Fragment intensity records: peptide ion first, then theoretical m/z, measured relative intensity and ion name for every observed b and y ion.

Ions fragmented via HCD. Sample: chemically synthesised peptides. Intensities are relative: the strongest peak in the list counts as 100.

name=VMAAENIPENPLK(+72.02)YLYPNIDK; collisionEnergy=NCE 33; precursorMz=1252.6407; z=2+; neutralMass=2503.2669
m/z  Int.  ion
147.113  13  y1
231.116  22  b2
262.140  8  y2
302.153  20  b3
373.190  8  b4
375.224  7  y3
489.267  9  y4
502.233  9  b5
586.320  100  y5
616.276  17  b6
729.360  21  b7
749.383  48  y6
862.467  18  y7
1025.530  25  y8
1225.646  10  y9
1435.783  15  y11
1775.921  42  y14
END

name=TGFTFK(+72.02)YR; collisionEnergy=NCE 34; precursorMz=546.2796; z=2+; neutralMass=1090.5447
m/z  Int.  ion
159.076  17  b2
175.119  15  y1
306.145  10  b3
338.182  16  y2
343.187  3  y4++
393.711  2  y5++
407.193  2  b4
538.298  30  y3
685.367  68  y4
786.414  100  y5
933.483  26  y6
990.504  21  y7
END

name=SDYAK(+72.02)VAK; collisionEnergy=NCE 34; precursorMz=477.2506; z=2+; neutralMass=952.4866
m/z  Int.  ion
147.113  100  y1
203.066  9  b2
218.150  9  y2
317.218  10  y3
366.130  4  b3
376.221  3  y6++
433.735  25  y7++
517.334  17  y4
588.372  49  y5
751.435  16  y6
866.462  26  y7
END

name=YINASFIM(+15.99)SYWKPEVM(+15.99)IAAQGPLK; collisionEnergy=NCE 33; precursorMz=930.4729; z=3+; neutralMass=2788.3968
m/z  Int.  ion
147.113  32  y1
277.155  39  b2
357.250  18  y3
391.198  46  b3
414.271  31  y4
542.330  15  y5
613.367  30  y6
684.404  21  y7
699.395  17  y13++
917.482  16  y16++
991.000  20  y17++
1164.592  23  y20++
1200.110  12  y21++
1257.132  23  y22++
1269.687  100  y12
1397.782  24  y13
1583.861  12  y14
END

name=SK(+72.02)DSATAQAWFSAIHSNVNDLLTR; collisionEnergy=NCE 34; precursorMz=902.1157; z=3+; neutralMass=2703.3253
m/z  Int.  ion
175.119  41  y1
276.167  8  y2
288.155  70  b2
389.251  9  y3
403.182  60  b3
490.214  8  b4
502.335  37  y4
584.807  14  y10++
641.349  5  y11++
720.384  5  y13++
731.405  16  y6
793.918  15  y14++
830.473  6  y7
880.916  5  b16++
886.958  15  y15++
922.476  16  y16++
944.516  20  y8
986.505  7  y17++
1022.024  12  y18++
1031.548  75  y9
1072.548  13  y19++
1151.582  16  y21++
1168.607  100  y10
1209.096  17  y22++
1281.691  31  y11
1352.728  20  y12
1439.760  45  y13
1586.828  32  y14
1772.908  13  y15
1843.945  9  y16
END

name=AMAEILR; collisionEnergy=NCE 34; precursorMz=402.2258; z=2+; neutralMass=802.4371
m/z  Int.  ion
175.119  100  y1
203.085  8  b2
274.122  5  b3
288.203  14  y2
401.287  9  y3
403.165  77  b4
530.330  2  y4
601.367  3  y5
END

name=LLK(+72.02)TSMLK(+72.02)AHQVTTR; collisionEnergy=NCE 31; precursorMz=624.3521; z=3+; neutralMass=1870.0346
m/z  Int.  ion
175.119  38  y1
227.175  31  b2
276.167  8  y2
371.204  24  y6++
377.214  27  y3
427.292  32  b3
476.283  23  y4
506.780  7  y8++
528.339  3  b4
563.322  13  y9++
604.341  27  y5
628.843  20  y10++
672.359  73  y11++
722.882  100  y12++
741.400  37  y6
746.412  5  b6
812.437  56  y7
822.940  87  y13++
859.496  6  b7
879.483  18  y14++
1012.553  31  y8
1125.637  17  y9
1256.678  2  y10
1343.710  10  y11
1444.758  1  y12
END

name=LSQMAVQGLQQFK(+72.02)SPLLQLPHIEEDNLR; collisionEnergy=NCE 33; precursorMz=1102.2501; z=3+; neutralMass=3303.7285
m/z  Int.  ion
175.119  9  y1
201.123  3  b2
288.203  2  y2
329.182  18  b3
402.246  17  y3
460.222  5  b4
513.254  9  y8++
517.273  5  y4
531.260  9  b5
561.781  9  y9++
618.323  1  y10++
630.328  6  b6
646.315  7  y5
738.894  4  y12++
758.387  3  b7
775.358  19  y6
815.408  3  b8
843.962  11  y14++
887.478  5  y15++
888.442  12  y7
928.492  3  b9
987.536  4  y16++
1025.501  9  y8
1056.551  1  b10
1061.071  3  y17++
1122.554  100  y9
1125.100  2  y18++
1184.609  1  b11
1189.129  1  y19++
1235.638  22  y10
1245.671  2  y20++
1265.696  2  b22++
1274.182  6  y21++
1330.217  9  b23++
1338.211  3  y22++
1363.696  17  y11
1387.745  3  y23++
1423.264  2  y24++
1476.781  11  y12
1589.865  1  y13
1686.917  22  y14
1773.949  13  y15
1974.065  3  y16
END

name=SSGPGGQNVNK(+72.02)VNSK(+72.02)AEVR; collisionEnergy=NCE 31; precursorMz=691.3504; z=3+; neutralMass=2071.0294
m/z  Int.  ion
175.071  4  b2
175.119  30  y1
232.093  1  b3
237.637  1  y4++
274.187  24  y2
337.695  3  y5++
381.211  3  y6++
386.167  3  b5
403.230  17  y3
438.233  7  y7++
443.188  3  b6
474.267  33  y4
487.767  2  y8++
549.762  18  b11++
571.247  3  b7
587.825  4  y9++
599.297  1  b12++
644.846  3  y10++
656.318  3  b13++
674.383  32  y5
685.290  4  b8
761.415  39  y6
784.358  10  b9
875.458  100  y7
898.401  5  b10
920.979  1  y16++
974.527  22  y8
1098.517  8  b11
1174.643  5  y9
1197.586  2  b12
1288.686  5  y10
1311.629  2  b13
1398.661  1  b14
END